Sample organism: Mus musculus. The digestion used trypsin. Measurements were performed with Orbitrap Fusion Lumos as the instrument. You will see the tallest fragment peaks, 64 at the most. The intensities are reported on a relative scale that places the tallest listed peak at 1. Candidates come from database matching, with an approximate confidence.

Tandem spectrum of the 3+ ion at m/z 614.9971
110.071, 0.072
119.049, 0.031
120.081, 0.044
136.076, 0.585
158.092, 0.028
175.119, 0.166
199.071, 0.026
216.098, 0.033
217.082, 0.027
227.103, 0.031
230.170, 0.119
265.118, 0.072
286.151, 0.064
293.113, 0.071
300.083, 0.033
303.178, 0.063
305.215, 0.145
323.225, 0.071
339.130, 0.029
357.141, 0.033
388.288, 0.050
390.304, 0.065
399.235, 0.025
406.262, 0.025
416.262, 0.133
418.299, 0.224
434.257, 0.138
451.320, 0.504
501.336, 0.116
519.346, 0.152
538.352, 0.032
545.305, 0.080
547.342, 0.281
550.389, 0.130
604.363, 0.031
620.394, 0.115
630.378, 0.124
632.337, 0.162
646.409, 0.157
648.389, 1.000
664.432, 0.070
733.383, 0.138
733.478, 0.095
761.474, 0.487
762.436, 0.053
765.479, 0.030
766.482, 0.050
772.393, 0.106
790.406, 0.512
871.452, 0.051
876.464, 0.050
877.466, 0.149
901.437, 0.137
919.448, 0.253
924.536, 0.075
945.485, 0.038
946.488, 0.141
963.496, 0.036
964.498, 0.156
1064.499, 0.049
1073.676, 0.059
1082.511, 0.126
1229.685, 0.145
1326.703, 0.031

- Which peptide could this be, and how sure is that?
  (tmtpro)-ITEIYEGTSEIQR (confident, 99%)

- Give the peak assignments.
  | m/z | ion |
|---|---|
| 175.119 | y1 |
| 303.178 | y2 |
| 416.262 | y3 |
| 545.305 | y4 |
| 632.337 | y5 |
| 733.383 | y6 |
| 790.406 | y7 |
| 919.448 | y8 |
| 1082.511 | y9 |
| 418.299 | b1 |
| 519.346 | b2 |
| 648.389 | b3 |
| 761.474 | b4 |
| 924.536 | b5 |
| 158.092 | y1-17 |
| 286.151 | y2-17 |
| 399.235 | y3-17 |
| 772.393 | y7-18 |
| 901.437 | y8-18 |
| 1064.499 | y9-18 |
| 501.336 | b2-18 |
| 630.378 | b3-18 |
| 390.304 | a1 |
| 620.394 | a3 |
| 733.478 | a4 |
| 199.071 | internal SE-18 |
| 217.082 | internal SE |
| 265.118 | internal YE-28 |
| 293.113 | internal YE |
| 136.076 | Y immonium |
| 305.215 | whole tag |
Likely co-fragmented peptide: (tmtpro)-ELVDDSITNVK(tmtpro), 3+, precursor 614.36. Ions: y1 451.320, b2 547.342, y2 550.389, b3 646.409, y3 664.432, y4 765.479, b5 876.464, b6 963.496